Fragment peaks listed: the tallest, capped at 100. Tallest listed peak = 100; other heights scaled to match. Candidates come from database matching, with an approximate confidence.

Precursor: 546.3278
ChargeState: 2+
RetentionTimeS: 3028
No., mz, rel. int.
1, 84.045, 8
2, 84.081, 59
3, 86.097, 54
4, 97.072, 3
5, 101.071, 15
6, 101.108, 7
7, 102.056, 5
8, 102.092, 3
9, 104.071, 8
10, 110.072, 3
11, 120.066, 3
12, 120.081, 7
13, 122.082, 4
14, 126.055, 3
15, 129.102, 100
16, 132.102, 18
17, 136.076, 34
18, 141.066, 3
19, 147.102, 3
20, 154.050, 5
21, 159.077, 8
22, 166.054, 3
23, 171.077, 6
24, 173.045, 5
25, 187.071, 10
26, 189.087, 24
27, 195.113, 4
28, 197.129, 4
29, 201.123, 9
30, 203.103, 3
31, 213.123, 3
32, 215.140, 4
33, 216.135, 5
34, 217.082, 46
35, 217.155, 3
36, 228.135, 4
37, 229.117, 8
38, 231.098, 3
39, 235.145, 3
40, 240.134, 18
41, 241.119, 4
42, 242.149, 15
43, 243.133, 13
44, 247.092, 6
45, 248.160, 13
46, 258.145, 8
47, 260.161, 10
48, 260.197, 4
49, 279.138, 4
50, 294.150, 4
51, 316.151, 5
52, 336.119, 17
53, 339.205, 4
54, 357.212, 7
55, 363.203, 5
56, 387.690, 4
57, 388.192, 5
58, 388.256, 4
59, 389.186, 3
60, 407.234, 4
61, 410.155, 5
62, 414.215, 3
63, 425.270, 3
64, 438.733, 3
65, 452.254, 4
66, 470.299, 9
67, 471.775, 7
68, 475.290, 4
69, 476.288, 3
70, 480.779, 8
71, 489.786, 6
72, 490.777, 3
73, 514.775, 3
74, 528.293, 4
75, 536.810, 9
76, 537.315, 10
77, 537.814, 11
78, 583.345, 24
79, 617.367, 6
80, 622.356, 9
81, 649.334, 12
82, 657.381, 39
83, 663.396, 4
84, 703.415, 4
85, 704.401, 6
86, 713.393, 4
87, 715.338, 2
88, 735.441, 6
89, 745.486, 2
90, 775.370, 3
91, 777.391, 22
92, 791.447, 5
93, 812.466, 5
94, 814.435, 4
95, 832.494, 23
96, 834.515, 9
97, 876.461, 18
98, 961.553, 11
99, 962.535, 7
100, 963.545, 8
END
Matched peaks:
y1: 132.102
y2: 260.161
y3: 388.256
y4: 475.290
y5: 622.356
y6: 735.441
y7: 834.515
y8: 963.545
b2: 258.145
b3: 357.212
b4: 470.299
b5: 617.367
b6: 704.401
b7: 832.494
b8^2+: 480.779
y2-H2O: 242.149
y2-NH3: 243.133
b2-H2O: 240.134
b2-NH3: 241.119
b3-H2O: 339.205
b8-H2O^2+: 471.775
a1: 101.108
prec-NH3^2+: 537.814
internal-FSK: 363.203
internal-IFSK: 476.288
immonium E-H2O: 84.045
immonium K-NH3: 84.081
immonium L/I: 86.097
immonium Q: 101.071
immonium E: 102.056
immonium F: 120.081
Best hit: KEVIFSKQL (prob. 0.99)
Mods: none | Formula: C51H86N12O14 | Matched intensity: 38% | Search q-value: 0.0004 | Species: Homo sapiens | Neutral mass: 1090.641 Da | Residues whose order the peaks leave open: none
Further peaks fit a co-eluting peptide: SEVQDRVM(+15.99)L (2+, m/z 546.77): b2 217.082, y2 279.138, b3 316.151, y5 649.334, b6 715.338, y6 777.391, y7 876.461

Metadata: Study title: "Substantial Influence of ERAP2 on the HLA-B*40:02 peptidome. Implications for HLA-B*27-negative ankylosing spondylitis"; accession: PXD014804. The sample was sourced from Homo sapiens. Conditions of this sample: strain: HMy2.C1R transfected with HLA-B*40:02; material: B lymphoblastoid cells; extract: HLA class I-bound peptides (W6/32 immunoaffinity, acid elution). Which protease was used? None; the peptides were measured undigested. Precursors were fragmented using HCD; instrument: Q Exactive.